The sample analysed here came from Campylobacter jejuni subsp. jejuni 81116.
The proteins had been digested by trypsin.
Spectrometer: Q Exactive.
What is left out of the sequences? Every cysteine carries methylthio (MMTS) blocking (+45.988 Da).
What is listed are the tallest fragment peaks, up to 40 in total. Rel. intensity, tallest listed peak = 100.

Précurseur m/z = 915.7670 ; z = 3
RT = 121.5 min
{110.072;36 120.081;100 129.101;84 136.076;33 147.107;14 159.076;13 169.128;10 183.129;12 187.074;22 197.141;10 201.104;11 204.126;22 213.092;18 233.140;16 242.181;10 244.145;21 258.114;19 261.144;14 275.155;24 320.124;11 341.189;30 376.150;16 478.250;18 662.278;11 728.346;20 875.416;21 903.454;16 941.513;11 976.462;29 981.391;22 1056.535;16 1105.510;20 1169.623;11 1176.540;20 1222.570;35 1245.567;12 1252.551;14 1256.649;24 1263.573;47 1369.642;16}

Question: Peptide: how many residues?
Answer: Length: 24 residues.

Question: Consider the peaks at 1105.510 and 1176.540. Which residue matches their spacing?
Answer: The two peaks differ by 71.030; this matches alanine (A), residue mass 71.037.

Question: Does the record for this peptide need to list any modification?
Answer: None to report.

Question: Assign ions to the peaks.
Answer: 120.081 [imm. F], 129.101 [y1-18], 1263.573 [y11], 110.072 [imm. H], 1222.570 [b11], 136.076 [imm. Y], 341.189 [y3], 976.462 [y8], 875.416 [y7], 1176.540 [y10], 1105.510 [y9], 728.346 [y6], 478.250 [y4], 903.454 [b8], 376.150 [int PYD], 1369.642 [b12], 1252.551 [y22^2], 159.076 [int SA], 1245.567 [y11-18], 662.278 [int PYDTNA], 320.124 [int FGD]

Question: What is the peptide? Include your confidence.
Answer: KLPYDTNAFGDFLSAETFSYHHGK, high, 99%
Another precursor seems to contribute: GEADAMSLDGGYLYIAGK [z=2] - 941.513 [y9], 1056.535 [y10], 1169.623 [y11], 1256.649 [y12]